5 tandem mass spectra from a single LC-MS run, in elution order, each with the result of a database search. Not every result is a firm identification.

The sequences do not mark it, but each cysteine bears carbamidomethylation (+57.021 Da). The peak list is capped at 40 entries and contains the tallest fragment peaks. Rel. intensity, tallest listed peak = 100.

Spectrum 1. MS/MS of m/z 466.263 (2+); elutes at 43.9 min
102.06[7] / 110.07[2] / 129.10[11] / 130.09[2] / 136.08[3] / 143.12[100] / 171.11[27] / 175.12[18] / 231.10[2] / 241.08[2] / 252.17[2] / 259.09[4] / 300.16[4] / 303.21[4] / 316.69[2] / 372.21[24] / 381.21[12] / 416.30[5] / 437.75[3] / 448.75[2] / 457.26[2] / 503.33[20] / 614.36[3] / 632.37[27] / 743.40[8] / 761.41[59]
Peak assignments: 175.12 [y1 +R], 303.21 [y2 +K], 416.30 [y3 +L], 503.33 [y4 +S], 252.17 [y4^2], 632.37 [y5 +E], 316.69 [y5^2], 761.41 [y6 +E], 381.21 [y6^2], 437.75 [y7^2 +I], 171.11 [b2 +GI], 300.16 [b3 +E], 614.36 [y5-H2O], 743.40 [y6-H2O], 372.21 [y6-H2O^2], 143.12 [a2], 457.26 [parent-H2O^2], 231.10 [int. EE-CO], 241.08 [int. EE-H2O], 259.09 [int. EE], 102.06 [imm E]
Best hit: GIEESLKR
Conf.: low, 50%
Lower-ranked matches: GIEESLRK (low, 45%)
The evidence is split between these peptides.

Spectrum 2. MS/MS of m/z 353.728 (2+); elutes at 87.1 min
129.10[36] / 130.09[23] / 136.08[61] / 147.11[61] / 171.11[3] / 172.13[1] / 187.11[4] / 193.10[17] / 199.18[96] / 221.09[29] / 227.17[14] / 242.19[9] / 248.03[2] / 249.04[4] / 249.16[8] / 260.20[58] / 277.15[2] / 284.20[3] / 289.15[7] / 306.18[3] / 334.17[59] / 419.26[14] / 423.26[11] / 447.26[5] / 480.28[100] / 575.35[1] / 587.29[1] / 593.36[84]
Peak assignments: none made
Best hit: not identified

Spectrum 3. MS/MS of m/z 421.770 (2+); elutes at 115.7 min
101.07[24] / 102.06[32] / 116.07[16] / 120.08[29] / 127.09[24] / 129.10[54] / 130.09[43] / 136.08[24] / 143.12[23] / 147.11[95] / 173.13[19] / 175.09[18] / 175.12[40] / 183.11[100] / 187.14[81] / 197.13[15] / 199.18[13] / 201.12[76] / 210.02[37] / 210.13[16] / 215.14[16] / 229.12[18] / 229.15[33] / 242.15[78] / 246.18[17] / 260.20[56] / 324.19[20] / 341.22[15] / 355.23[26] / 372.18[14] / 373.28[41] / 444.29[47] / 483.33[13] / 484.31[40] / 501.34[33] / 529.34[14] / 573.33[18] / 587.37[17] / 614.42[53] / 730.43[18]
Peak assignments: 147.11 [y1 +K], 260.20 [y2 +L], 373.28 [y3 +I], 501.34 [y4 +Q], 614.42 [y5 +L], 229.12 [b2 +EV], 129.10 [y1-H2O], 130.09 [y1-NH3], 483.33 [y4-H2O], 484.31 [y4-NH3], 324.19 [b3-H2O], 102.06 [a1], 201.12 [a2], 341.22 [int. VLQ], 355.23 [int. LQI], 101.07 [imm Q]
Best hit: EVLQILK
Conf.: medium, 80%

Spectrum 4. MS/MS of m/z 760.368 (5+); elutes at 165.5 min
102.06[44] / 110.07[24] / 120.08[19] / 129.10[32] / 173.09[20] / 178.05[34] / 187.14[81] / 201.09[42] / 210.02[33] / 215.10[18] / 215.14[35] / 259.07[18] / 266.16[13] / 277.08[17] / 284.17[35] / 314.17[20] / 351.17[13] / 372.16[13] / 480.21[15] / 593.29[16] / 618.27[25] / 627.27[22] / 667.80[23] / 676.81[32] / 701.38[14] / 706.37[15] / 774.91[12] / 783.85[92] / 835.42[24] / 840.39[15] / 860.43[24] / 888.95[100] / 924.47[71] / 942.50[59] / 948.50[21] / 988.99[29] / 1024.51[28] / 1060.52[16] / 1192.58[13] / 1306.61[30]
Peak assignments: 284.17 [y2 +HK], 942.50 [y8], 701.38 [y12^2], 774.91 [y13^2 +F], 860.43 [y15^2 +GN], 888.95 [y16^2 +G], 924.47 [y17^2 +A], 988.99 [y18^2 +E], 1024.51 [y19^2 +A], 277.08 [b2 +EM[Oxidation]], 627.27 [b11^2], 676.81 [b12^2 +V], 783.85 [b14^2 +VD], 840.39 [b15^2 +L], 129.10 [y1-H2O], 266.16 [y2-H2O], 259.07 [b2-H2O], 372.16 [b3-H2O], 618.27 [b11-H2O^2], 667.80 [b12-H2O^2], 102.06 [a1], 173.09 [int. AE-CO], 201.09 [int. AE], 215.10 [int. VD], 314.17 [int. VVD], 110.07 [imm H], 120.08 [imm F]
Best hit: EM[Oxidation]IESM[Oxidation]KEGSVVVDLAAEAGGNFETTKPGELYVHK
Conf.: fairly high, 90%

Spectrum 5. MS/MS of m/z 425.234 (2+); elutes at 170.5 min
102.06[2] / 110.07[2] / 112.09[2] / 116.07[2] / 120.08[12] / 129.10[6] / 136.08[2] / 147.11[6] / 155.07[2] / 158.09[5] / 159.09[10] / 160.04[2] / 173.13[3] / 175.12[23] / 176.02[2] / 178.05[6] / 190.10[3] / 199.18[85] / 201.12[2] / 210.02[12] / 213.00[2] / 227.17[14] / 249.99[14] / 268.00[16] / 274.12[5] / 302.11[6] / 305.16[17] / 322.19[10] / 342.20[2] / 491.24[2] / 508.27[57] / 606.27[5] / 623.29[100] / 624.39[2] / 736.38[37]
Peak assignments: 175.12 [y1 +R], 322.19 [y2 +F], 623.29 [y5 +GM[Oxidation]P], 736.38 [y6 +L], 227.17 [b2 +IL], 158.09 [y1-NH3], 305.16 [y2-NH3], 606.27 [y5-NH3], 199.18 [a2], 112.09 [imm R-NH3], 120.08 [imm F]
Best hit: ILGM[Oxidation]PFR
Conf.: low, 50%

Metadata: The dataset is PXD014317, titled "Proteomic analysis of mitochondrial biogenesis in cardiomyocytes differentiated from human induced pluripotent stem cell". Species in the dataset: Homo sapiens and Mus musculus. Conditions of this sample: material: heart; time: adult (90 days); extract: mitochondria-enriched protein extract. Protease for the digest: trypsin. Mass spectrometer used: Q Exactive.